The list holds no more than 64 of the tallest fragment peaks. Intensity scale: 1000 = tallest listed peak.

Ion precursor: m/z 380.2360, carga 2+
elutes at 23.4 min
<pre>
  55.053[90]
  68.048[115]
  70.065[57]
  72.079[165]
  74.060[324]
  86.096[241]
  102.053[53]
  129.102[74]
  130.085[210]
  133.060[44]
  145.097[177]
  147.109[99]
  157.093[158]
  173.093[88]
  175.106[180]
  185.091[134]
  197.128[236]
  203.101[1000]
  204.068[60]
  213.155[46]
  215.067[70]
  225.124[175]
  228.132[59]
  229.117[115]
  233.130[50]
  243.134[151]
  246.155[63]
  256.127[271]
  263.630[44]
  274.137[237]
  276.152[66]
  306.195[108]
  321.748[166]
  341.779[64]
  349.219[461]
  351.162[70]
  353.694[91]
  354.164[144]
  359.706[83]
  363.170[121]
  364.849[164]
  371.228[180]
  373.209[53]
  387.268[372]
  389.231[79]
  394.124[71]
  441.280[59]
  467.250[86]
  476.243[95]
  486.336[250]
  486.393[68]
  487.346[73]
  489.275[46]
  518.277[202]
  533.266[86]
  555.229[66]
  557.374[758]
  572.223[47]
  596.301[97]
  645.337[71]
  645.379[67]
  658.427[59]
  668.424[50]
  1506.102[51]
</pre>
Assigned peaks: 203.101 b2, 557.374 y5, 387.268 y3, 74.060 a1, 256.127 b3-18, 486.336 y4, 86.096 imm L/I, 274.137 b3, 175.106 a2, 371.228 parent-18^2+, 72.079 imm V, 185.091 b2-18, 658.427 y6, 373.209 b4
Plausible peptides:
#1 TTAVLVR, 90%
Mods: none | Theoretical neutral mass: 758.4650 Da | Precursor error: -10.0 ppm | Protein: Probable bifunctional methylthioribulose-1-phosphate dehydratase/enolase-phosphatase E1 (L484_011320, W9R946) | Residues the ladder does not order: L5-R7

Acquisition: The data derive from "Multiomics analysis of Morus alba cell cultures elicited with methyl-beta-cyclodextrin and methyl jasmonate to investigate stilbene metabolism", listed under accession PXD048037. Sample species: Morus alba. Morus alba cell suspension cultures were elicited with methyl-beta-cyclodextrin plus methyl jasmonate to study stilbene biosynthesis. Elicited and control cultures were sampled over a time course, and label-free proteomics was run at 24, 48 and 72 hours alongside RNA-seq used to reannotate the genome. The sample: material: suspension culture cells; extract: total protein, phenol extraction, tryptic digest. Peptides were generated by digestion with trypsin. The spectra come from 6550 iFunnel Q-TOF LC/MS, and fragmentation was by CID.